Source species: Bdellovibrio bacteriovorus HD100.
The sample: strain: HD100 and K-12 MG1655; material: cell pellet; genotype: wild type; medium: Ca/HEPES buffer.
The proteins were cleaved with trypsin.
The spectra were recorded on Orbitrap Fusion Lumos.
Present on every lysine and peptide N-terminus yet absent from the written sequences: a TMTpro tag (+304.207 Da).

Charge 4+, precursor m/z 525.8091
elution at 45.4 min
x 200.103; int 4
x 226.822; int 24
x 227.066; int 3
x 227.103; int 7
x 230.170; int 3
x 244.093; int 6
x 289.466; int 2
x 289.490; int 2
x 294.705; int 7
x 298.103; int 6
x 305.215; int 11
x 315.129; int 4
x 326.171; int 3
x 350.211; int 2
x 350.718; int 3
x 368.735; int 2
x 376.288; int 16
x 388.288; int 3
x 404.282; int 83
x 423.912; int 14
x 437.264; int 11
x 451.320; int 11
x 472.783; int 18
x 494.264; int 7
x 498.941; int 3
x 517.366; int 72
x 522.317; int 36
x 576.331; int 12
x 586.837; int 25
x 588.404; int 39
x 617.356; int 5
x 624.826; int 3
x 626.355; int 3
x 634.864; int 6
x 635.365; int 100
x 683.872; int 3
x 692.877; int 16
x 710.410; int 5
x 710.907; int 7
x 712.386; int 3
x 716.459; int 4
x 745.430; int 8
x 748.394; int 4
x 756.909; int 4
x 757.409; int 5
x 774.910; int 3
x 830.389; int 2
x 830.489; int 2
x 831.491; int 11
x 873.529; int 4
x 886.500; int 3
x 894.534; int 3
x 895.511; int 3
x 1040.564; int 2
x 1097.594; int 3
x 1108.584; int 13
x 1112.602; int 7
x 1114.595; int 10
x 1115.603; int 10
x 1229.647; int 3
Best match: VIAQDPEVAHKER
Estimated probability: 99%
Share of listed intensity explained: 73%; Protein match: histidine kinase (Bd3126, Q6MIM8); Protein's organism: Bdellovibrio bacteriovorus; Order taken from the database: K11-R13
Fragment ions: 635.365: y8++ | 404.282: b1 | 517.366: b2 | 588.404: b3 | 522.317: y6++ | 586.837: y7++ | 472.783: y5++ | 692.877: y9++ | 376.288: a1 | 423.912: y8+++ | 831.491: b5 | 305.215: cleaved tag | 437.264: y4++ | 227.103: int PE | 244.093: int QD | 757.409: y10++ isotope | 748.394: y10-NH3++ | 756.909: y10++ | 315.129: int AQD | 200.103: int AQ | 716.459: b4 | 873.529: y4 | 626.355: y8-H2O++ | 326.171: int PEV | 683.872: y9-H2O++ | 1040.564: b7-NH3 | 368.735: y3++